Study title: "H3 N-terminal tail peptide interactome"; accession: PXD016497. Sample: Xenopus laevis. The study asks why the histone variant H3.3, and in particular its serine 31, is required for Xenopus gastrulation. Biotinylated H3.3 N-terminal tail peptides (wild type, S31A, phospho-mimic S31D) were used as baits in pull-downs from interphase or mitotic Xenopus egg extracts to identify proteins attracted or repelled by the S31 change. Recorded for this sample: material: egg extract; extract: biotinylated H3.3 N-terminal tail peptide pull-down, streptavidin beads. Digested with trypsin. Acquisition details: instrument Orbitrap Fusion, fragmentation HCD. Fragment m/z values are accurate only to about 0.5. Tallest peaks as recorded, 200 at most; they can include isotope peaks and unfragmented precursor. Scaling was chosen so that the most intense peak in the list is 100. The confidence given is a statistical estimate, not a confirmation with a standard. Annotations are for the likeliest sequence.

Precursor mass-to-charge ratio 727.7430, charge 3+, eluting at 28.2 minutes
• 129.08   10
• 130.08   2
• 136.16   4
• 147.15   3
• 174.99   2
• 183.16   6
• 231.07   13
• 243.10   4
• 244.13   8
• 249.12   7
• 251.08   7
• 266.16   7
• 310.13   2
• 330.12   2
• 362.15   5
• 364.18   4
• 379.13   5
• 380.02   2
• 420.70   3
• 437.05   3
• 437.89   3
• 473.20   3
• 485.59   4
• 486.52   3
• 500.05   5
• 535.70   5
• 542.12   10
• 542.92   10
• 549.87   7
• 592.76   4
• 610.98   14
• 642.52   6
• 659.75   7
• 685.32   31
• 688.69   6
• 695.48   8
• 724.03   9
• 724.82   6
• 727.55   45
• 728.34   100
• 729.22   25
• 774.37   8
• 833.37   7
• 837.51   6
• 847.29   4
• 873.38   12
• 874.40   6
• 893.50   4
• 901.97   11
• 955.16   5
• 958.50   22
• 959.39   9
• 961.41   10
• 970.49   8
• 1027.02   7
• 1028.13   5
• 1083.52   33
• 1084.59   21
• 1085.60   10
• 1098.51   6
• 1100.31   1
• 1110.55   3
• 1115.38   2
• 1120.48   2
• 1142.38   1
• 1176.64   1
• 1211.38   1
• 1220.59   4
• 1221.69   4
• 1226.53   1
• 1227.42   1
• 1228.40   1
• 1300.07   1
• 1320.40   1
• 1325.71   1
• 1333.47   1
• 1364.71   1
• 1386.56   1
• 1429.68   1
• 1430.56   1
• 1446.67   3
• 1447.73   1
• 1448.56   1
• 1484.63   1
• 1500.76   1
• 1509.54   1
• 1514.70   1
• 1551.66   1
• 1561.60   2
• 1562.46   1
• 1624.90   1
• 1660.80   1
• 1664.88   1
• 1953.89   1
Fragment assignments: y(1) +K (147.15), y(6) (774.37), y(7) +V (873.38), y(9) +PI (1083.52), y(9)²⁺ (542.12), y(10) +H (1220.59), y(10)²⁺ (610.98), y(12) +PE (1446.67), y(12)²⁺ (724.03), y(14)²⁺ +IN (837.51), y(15)²⁺ +E (901.97), y(16)²⁺ +L (958.50), y(17)²⁺ +H (1027.02), y(17)³⁺ (685.32), b(2) +KH (266.16), b(3) +L (379.13), b(8) (961.41), b(9) +H (1098.51), b(9)²⁺ (549.87), y(1)-H2O (129.08), b(2)-NH3 (249.12), b(12)-H2O²⁺ (695.48), y(7) isotope (874.40), y(9) isotope (1084.59), y(12) isotope (1447.73)
Possible identities:
* KHLEINPEHPIVETLRQK: secure, 99%
Calculated monoisotopic mass: 2180.2066 Da | Matched intensity: 40% | Cleavages seen: 10 of 17 | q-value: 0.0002 | Neutral mass: 2180.207 Da | Residues whose order the peaks leave open: I5-N6, P7-E8, P10-I11, E13-Q17